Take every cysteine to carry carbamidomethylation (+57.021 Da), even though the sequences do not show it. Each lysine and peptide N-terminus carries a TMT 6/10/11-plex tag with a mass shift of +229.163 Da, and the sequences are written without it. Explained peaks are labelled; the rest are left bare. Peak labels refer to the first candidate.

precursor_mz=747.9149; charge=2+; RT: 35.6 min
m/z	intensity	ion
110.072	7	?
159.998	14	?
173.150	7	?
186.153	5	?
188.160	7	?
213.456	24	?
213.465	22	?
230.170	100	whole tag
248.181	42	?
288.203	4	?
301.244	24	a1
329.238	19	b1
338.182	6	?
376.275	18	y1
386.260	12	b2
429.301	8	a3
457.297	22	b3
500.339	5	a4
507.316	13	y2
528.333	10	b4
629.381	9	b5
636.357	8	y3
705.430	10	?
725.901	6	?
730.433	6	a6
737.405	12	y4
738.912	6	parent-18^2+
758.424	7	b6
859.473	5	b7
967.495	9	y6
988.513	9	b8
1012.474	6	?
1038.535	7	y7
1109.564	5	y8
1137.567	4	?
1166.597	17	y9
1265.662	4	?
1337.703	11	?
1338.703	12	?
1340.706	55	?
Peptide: VGAATETEMK - confident
Molecular formula: C58[13C]8H113N13[15N]2O21S
Error: -0.9 ppm
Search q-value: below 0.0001
Neutral mass: 1493.815 Da

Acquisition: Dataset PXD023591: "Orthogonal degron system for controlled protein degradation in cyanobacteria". The sample was sourced from Synechococcus elongatus PCC 7942 = FACHB-805. Sample conditions: strain: PCC 7942; method: TMT labelling, nanoLC-MS/MS Q Exactive HF-X, HCD DDA; mixed conditions: uninduced, 2 h induced, 4 h induced degron system (3 replicates each). Peptides were generated by digestion with trypsin.